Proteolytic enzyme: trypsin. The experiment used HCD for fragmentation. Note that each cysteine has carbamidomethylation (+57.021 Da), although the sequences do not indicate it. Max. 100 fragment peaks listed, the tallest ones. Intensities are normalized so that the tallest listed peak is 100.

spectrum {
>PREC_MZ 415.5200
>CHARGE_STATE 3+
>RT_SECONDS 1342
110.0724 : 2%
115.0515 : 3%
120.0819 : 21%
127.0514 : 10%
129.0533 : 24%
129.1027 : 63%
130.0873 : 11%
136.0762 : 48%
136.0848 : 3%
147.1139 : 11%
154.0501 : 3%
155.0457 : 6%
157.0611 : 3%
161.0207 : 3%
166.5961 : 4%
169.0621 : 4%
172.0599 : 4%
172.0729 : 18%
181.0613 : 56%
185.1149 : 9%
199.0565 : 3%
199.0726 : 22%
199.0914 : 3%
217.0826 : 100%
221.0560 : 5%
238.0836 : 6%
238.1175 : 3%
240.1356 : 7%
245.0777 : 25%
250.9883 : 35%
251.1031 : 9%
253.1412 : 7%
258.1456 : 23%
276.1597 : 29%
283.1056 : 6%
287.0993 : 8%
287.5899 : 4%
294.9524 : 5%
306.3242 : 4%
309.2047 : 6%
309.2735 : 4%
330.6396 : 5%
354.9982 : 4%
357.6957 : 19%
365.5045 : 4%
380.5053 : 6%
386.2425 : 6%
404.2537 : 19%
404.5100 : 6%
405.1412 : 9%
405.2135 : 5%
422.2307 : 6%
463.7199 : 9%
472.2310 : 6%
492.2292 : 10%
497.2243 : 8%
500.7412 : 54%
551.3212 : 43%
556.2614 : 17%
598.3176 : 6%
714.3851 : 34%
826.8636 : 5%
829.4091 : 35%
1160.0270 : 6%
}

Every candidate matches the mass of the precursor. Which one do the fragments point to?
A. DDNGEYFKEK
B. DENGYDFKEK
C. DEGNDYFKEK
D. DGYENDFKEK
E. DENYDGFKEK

The peptide is DEGNDYFKEK (C).

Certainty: 99%
Ion assignments: 120.0819 is immonium F, 129.1027 is y1-H2O, 130.0873 is y1-NH3, 136.0762 is immonium Y, 147.1139 is y1, 172.0729 is int(GN), 217.0826 is a2, 245.0777 is b2, 258.1456 is y2-H2O, 276.1597 is y2, 287.0993 is int(GND), 357.6957 is y5++, 386.2425 is y3-H2O, 404.2537 is y3, 405.2135 is int(FKE), 463.7199 is y7-NH3++, 472.2310 is y7++, 492.2292 is y8-NH3++, 500.7412 is y8++, 551.3212 is y4, 556.2614 is y9-H2O++, 714.3851 is y5, 829.4091 is y6